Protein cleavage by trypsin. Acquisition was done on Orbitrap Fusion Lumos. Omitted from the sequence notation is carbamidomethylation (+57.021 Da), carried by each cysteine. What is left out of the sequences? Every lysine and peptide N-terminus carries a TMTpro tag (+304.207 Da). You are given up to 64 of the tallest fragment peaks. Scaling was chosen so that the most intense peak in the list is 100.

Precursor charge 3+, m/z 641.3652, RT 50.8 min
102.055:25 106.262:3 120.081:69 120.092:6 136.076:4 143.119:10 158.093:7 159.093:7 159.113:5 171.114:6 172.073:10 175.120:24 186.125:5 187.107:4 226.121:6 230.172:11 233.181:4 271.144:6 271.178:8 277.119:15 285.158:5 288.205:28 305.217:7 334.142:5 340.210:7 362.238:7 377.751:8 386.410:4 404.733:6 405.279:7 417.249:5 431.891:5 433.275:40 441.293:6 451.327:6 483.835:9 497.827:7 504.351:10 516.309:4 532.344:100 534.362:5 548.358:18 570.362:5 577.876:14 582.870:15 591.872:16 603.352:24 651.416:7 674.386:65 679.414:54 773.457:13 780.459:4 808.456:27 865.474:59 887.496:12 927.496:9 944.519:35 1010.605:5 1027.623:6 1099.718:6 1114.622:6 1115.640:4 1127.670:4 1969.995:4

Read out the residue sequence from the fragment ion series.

The precursor ion (m/z 641.3652, charge 3+) has a neutral mass of 1921.074 Da.

From a start of water plus a proton (19.018), the y ions read from the C-terminal end:
y1 175.120: +156.102 = R
y2 288.205: +113.085 = L/I
y3 417.249: +129.044 = E
y5 603.352: +186.103 = possibly S + V (order not shown)
y6 674.386: +71.034 = A
y7 773.457: +99.071 = V
y8 887.496: +114.039 = N
y9 944.519: +57.023 = G
y11 1114.622: +170.103 = possibly A + V, or G + L/I (order not shown)
Beyond the last y ion, up to the whole peptide (MH+): 807.46 = a gap, left open

The b ions, taken from the N-terminus, build up from a proton (1.007):
b1 362.238: +361.231 = G with the terminal +304.21
b2 433.275: +71.037 = A
b3 532.344: +99.069 = V
b4 679.414: +147.070 = F
b5 808.456: +129.042 = E
b6 865.474: +57.018 = G

Joining the ladders at b 865.474 and y 944.519: 113.10 = L/I

Together the steps give GAVFEGLGNVA[186.103]ELR, with each open stretch written as its mass. L is written for L/I.

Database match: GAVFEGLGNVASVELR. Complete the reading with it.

186.103 = SV (calculated 186.100)
Its calculated mass is 1921.059 Da, and the precursor gives 1921.074.

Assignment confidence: very strong, 99%
Fragment assignments: Imm-E 102.06, Imm-F 120.08, int AV-28 143.12, y1-17 158.09, int SV-28 159.11, int AV 171.11, int GN 172.07, y1 175.12, int SV 187.11, int GNV 271.14, y2-17 271.18, int FE 277.12, int LGN 285.16, y2 288.21, intact tag 305.22, int FEG 334.14, b1 362.24, a2 405.28, y3 417.25, b2 433.28, a3 504.35, b3 532.34, y5 603.35, a4 651.42, y6 674.39, b4 679.41, y7 773.46, a5 780.46, b5 808.46, b6 865.47, y8 887.50, y9-17 927.50, y9 944.52, y11 1114.62